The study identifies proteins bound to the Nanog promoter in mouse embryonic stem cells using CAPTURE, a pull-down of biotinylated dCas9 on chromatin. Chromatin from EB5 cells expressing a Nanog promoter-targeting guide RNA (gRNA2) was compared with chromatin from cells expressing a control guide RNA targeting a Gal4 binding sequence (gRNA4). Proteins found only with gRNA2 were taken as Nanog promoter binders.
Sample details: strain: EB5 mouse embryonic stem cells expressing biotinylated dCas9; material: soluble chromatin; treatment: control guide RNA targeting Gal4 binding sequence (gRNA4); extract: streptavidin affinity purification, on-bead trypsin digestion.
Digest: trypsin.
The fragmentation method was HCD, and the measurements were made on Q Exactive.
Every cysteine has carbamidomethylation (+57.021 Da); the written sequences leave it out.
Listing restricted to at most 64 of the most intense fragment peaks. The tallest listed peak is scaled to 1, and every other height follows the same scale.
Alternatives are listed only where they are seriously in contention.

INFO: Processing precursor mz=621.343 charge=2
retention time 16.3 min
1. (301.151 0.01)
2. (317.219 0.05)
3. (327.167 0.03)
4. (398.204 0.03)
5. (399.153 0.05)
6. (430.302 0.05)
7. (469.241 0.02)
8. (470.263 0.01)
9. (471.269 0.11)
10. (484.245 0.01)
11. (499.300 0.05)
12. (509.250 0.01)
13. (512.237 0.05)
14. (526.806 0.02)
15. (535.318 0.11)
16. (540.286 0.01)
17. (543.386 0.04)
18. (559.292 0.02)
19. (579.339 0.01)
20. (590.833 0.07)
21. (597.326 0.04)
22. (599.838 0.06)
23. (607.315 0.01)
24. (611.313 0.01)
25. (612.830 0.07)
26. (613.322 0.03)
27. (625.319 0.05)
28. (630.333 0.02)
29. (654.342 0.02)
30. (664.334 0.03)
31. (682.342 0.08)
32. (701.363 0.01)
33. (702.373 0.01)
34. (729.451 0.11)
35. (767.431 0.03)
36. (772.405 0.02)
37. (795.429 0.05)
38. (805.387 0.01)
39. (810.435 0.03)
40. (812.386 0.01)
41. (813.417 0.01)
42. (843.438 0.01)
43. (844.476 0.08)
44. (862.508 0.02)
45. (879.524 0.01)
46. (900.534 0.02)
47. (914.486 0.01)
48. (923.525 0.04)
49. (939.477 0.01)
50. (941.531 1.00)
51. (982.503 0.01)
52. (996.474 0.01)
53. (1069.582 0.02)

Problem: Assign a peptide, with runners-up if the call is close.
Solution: [Carbamyl]-EKPDGELLGIK [probable]

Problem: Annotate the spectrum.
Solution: 301.15 b2, 317.22 y3, 398.20 b3, 399.15 internal PDGE, 430.30 y4, 471.27 y9^2+, 512.24 internal PDGEL, 526.81 y10-17^2+, 535.32 y10^2+, 543.39 y5, 612.83 precursor-17^2+, 625.32 internal PDGELL, 729.45 y7, 812.39 b7, 844.48 y8, 923.53 y9-18, 941.53 y9

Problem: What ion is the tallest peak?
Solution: m/z 941.531 represents y9, namely the last 9 residues (PDGELLGIK), charge 1+.

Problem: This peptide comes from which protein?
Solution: Treacle protein (Tcof1, O08784), residues 1250 to 1260.